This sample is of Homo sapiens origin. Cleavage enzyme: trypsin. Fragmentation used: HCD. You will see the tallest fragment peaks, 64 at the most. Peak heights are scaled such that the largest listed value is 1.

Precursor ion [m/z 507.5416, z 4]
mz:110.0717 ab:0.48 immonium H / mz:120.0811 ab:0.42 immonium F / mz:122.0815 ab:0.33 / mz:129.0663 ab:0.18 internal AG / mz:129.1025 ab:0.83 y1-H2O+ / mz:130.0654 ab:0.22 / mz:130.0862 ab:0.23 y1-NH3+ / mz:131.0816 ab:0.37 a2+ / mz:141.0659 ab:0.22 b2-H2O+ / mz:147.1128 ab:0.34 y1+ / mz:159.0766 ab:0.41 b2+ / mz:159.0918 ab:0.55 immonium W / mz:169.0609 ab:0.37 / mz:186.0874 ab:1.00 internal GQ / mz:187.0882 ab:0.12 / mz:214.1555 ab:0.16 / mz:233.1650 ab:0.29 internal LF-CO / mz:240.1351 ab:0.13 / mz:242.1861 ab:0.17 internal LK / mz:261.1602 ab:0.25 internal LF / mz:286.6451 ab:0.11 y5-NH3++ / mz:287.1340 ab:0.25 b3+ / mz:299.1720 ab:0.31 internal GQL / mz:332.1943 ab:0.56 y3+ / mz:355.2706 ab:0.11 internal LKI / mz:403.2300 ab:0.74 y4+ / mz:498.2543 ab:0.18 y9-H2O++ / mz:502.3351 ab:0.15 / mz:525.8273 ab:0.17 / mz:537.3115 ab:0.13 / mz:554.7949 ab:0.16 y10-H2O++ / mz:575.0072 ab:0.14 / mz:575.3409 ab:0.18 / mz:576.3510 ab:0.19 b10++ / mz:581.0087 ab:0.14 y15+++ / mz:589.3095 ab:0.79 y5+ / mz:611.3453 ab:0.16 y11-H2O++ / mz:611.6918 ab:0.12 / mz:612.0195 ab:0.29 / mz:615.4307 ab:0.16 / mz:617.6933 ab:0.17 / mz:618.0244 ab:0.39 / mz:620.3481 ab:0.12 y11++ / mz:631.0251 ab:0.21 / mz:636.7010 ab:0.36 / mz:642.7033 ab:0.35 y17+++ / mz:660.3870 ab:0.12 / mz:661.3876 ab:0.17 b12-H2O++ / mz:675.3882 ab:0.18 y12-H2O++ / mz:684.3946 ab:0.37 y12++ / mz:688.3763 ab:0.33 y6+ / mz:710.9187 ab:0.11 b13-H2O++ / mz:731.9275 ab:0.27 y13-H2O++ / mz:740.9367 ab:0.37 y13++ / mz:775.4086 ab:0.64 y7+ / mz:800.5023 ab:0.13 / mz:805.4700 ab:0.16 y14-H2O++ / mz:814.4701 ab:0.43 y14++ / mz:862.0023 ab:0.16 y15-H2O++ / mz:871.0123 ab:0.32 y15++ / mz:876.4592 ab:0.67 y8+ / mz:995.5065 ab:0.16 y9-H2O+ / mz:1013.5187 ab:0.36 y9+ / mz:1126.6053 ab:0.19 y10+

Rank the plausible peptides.
1) TGQLFLKIIHTSVWAGQK | high, 99%